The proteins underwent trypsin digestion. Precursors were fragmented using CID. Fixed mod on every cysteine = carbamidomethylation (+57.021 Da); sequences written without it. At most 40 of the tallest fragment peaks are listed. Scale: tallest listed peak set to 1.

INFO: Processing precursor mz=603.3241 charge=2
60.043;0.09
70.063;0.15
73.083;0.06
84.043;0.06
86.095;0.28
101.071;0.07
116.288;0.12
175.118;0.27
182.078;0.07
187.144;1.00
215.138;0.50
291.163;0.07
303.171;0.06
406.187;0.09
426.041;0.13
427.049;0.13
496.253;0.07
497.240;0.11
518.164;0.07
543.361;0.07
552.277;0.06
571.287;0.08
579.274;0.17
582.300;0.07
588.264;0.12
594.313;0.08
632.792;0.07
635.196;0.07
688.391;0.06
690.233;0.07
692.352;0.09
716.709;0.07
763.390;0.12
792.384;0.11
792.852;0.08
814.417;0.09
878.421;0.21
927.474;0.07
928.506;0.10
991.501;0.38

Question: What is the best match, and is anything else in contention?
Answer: TILDALM(+15.99)WAR - very high, 98%

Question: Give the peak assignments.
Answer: 86.095 imm L/I, 175.118 y1, 187.144 a2, 215.138 b2, 496.253 y8(2+), 579.274 y4, 594.313 prec-H2O(2+), 692.352 y5, 763.390 y6, 814.417 y7-CH4SO, 878.421 y7, 991.501 y8

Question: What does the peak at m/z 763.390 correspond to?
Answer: m/z 763.390 is assigned as y6, that is, the last 6 residues (ALMWAR), charge 1+.

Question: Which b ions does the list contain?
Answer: b2.